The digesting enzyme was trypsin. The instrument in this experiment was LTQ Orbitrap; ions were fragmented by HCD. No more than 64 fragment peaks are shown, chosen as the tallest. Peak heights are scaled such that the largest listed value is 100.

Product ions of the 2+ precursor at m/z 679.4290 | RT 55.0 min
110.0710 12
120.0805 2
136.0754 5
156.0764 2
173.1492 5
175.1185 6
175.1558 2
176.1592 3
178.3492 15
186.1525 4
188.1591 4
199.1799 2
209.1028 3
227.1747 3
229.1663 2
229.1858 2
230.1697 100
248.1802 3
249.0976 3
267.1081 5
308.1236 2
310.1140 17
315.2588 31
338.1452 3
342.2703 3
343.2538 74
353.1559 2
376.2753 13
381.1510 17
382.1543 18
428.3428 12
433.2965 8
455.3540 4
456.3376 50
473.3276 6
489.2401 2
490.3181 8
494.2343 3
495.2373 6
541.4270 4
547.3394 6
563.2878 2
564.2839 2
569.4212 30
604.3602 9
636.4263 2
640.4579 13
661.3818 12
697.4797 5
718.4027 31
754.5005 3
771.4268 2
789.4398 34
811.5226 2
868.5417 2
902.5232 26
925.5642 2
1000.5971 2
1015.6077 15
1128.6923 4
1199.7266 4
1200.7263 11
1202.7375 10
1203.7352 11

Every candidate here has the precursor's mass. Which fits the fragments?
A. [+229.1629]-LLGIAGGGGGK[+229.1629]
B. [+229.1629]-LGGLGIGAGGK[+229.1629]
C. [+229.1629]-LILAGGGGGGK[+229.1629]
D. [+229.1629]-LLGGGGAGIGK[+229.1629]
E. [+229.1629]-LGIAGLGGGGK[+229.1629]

Best fit: C
b and y ions that find a matching peak: 15 for A, 7 for B, 19 for C, 7 for D and 11 for E.

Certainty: 0.99
Peak labels:
- int IL-28, 199.18
- int IL, 227.17
- whole tag, 230.17
- a1, 315.26
- b1, 343.25
- y1, 376.28
- a2, 428.34
- y2, 433.30
- b2, 456.34
- y3, 490.32
- a3, 541.43
- y4, 547.34
- b3, 569.42
- y5, 604.36
- b4, 640.46
- y6, 661.38
- b5, 697.48
- y7, 718.40
- b6, 754.50
- y8, 789.44
- b7, 811.52
- b8, 868.54
- y9, 902.52
- b9, 925.56
- y10, 1015.61